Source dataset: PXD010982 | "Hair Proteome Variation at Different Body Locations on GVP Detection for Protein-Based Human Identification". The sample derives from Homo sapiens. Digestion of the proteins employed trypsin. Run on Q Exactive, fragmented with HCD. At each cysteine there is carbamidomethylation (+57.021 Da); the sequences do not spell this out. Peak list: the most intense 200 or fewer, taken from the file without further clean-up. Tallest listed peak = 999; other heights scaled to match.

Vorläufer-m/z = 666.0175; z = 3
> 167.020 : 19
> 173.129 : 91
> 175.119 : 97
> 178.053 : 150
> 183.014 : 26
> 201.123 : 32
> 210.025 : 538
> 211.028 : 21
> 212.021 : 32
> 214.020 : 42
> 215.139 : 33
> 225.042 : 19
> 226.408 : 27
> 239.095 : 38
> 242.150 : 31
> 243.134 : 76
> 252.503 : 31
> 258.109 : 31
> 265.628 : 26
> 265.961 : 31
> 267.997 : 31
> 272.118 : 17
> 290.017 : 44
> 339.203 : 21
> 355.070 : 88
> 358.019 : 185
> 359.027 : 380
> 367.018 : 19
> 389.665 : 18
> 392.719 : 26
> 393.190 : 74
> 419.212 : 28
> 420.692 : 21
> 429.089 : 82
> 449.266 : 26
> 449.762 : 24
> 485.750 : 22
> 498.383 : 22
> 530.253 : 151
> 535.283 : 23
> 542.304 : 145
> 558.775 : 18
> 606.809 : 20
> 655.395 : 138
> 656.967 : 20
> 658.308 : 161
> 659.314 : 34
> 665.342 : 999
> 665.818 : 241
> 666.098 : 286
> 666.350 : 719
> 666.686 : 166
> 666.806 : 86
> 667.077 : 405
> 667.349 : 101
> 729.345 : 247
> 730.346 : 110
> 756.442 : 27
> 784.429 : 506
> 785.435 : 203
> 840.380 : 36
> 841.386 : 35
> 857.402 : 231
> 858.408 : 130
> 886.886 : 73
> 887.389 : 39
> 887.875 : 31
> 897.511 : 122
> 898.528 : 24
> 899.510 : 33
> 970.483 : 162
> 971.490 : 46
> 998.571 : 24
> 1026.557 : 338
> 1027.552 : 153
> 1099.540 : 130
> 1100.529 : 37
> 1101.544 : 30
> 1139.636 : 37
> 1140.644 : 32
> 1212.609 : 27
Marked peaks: 175.12 y1 +R | 393.19 y3 +SM | 530.25 y4 +H | 265.63 y4++ | 658.31 y5 +Q | 729.35 y6 +A | 857.40 y7 +Q | 970.48 y8 +L | 485.75 y8++ | 1099.54 y9 +E | 1212.61 y10 +I | 606.81 y10++ | 542.30 b5 | 655.40 b6 +L | 784.43 b7 +E | 392.72 b7++ | 897.51 b8 +I | 449.27 b8++ | 1026.56 b9 +E | 1139.64 b10 +L | 840.38 y7-NH3 | 420.69 y7-NH3++ | 173.13 int. TV-CO | 201.12 int. TV | 215.14 int. LE-CO | 242.15 int. LQ | 243.13 int. LE | 659.31 y5 isotope | 730.35 y6 isotope | 785.44 b7 isotope | 841.39 y7-NH3 isotope | 858.41 y7 isotope | 971.49 y8 isotope | 1027.55 b9 isotope | 1140.64 b10 isotope
Candidate: RTVNALEIELQAQHSMR - confident, 99%
Modifications: none | Monoisotopic mass: 1995.0320 Da | Residues whose order the peaks leave open: R1-A5, S15-M16